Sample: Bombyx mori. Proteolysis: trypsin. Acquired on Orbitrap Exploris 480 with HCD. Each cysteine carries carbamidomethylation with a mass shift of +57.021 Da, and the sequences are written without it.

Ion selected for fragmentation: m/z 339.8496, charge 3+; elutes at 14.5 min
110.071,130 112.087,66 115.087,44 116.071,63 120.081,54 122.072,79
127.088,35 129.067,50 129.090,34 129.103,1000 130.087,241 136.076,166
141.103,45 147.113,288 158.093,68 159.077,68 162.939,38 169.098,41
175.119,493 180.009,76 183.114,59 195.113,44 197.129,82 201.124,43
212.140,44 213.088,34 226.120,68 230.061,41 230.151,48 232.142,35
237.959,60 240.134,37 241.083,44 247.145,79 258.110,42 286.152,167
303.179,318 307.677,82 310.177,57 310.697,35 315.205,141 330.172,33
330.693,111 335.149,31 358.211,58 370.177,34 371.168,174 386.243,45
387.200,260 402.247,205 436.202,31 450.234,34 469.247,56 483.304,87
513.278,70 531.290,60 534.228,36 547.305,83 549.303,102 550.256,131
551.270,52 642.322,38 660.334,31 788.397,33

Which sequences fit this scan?
TKQEEVQR (0.98)

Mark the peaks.
175.12 [y1], 303.18 [y2], 402.25 [y3], 531.29 [y4], 660.33 [y5], 788.40 [y6], 230.15 [b2], 358.21 [b3], 158.09 [y1-NH3], 286.15 [y2-NH3], 513.28 [y4-H2O], 642.32 [y5-H2O], 450.23 [y7-NH3(2+)], 212.14 [b2-H2O], 469.25 [b4-H2O], 112.09 [imm(R-NH3)]

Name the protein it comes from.
Moesin/ezrin/radixin homolog 1 (A0A8R1WN82), residues 419 to 426 (not unique: other genes encoding it, 1).

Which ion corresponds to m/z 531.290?
The annotation at m/z 531.290 is y4, which stands for the last 4 residues (EVQR), charge 1+.

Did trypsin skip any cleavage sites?
Yes, 1; the enzyme did not cut after K2.